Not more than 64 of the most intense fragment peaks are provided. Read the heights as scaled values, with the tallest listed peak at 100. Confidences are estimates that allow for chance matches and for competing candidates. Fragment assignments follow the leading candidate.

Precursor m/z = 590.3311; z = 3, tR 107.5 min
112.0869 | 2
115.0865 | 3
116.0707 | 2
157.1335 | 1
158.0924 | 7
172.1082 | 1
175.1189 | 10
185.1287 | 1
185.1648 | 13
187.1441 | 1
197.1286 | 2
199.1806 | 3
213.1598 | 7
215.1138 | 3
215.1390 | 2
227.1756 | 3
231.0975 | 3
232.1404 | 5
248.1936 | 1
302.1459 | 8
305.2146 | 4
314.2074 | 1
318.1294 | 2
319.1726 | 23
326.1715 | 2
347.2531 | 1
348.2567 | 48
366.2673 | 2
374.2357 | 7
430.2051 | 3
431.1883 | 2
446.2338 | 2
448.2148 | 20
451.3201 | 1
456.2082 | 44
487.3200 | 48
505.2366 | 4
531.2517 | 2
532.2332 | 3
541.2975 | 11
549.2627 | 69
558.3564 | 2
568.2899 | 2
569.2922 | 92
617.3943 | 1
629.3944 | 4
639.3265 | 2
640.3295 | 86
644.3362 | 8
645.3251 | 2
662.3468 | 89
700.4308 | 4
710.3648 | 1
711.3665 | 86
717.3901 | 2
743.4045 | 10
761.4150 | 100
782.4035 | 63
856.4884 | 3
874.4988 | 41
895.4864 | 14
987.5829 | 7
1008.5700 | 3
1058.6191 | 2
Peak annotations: y1 = 175.12 | y2 = 232.14 | y3 = 319.17 | y4 = 448.21 | y5 = 549.26 | y6 = 662.35 | y7 = 761.42 | y8 = 874.50 | y9 = 987.58 | y10 = 1058.62 | b1 = 456.21 | b2 = 569.29 | b3 = 640.33 | b4 = 711.37 | b5 = 782.40 | b6 = 895.49 | b7 = 1008.57 | y1-17 = 158.09 | y2-17 = 215.11 | y3-17 = 302.15 | y4-18 = 430.21 | y4-17 = 431.19 | y5-18 = 531.25 | y5-17 = 532.23 | y6-18 = 644.34 | y6-17 = 645.33 | y7-18 = 743.40 | y8-18 = 856.49 | a2 = 541.30 | LA-28 internal = 157.13 | LA internal = 185.13 | IV-28 internal = 185.16 | LT-28 internal = 187.14 | LT-18 internal = 197.13 | LI-28 internal = 199.18 | IV internal = 213.16 | LT internal = 215.14 | LI internal = 227.18 | TE internal = 231.10 | VLT internal = 314.21 | TES internal = 318.13 | immonium R-17 = 112.09 | tag ion = 305.21
Proposed sequence: (tmtpro)-C(triox)LAAALIVLTESGR
Certainty: probable, 90%
PTMs: a TMTpro tag on the N-terminus and trioxidation on C1
Calculated mass: 1767.9725 Da
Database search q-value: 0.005
Neutral mass: 1767.971 Da
Stretches of unproven order: none

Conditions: Species of origin: Rattus norvegicus. The sample: material: hippocampus; time: aged (70 weeks old at start); tmt mix: ethanol gavage and water gavage rats; fraction: 14. The proteins underwent trypsin digestion. For these measurements the instrument was Q Exactive HF.